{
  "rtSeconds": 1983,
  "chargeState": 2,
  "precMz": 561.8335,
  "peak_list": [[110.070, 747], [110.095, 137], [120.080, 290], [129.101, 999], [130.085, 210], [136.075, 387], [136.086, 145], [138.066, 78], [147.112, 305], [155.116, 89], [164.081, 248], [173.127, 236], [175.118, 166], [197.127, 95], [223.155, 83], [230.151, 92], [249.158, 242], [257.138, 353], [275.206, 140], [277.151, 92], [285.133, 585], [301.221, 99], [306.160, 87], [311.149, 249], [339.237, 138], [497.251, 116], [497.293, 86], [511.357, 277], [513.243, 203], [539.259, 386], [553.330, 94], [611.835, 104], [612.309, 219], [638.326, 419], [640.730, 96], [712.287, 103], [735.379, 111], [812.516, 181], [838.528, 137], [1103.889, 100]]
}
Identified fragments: 110.070 = Imm-H | 120.080 = Imm-F | 129.101 = y1-H2O | 130.085 = y1-NH3 | 136.086 = a1 | 147.112 = y1 | 164.081 = b1 | 275.206 = y2 | 311.149 = b2 | 339.237 = int PLK | 539.259 = b4 | 638.326 = b5 | 735.379 = b6 | 812.516 = y7
Rank 1: [Delta:H(2)C(2)]-HFLDVPLKK (very low)
Measured neutral mass: 1121.652 Da

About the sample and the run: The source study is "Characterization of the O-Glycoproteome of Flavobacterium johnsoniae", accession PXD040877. The specimen is from Flavobacterium johnsoniae UW101. Conditions of this sample: strain: UW101; material: soluble fraction; extract: SDS-PAGE gel bands, trypsin digest. Cleaved with trypsin. MS used: Orbitrap Fusion Lumos.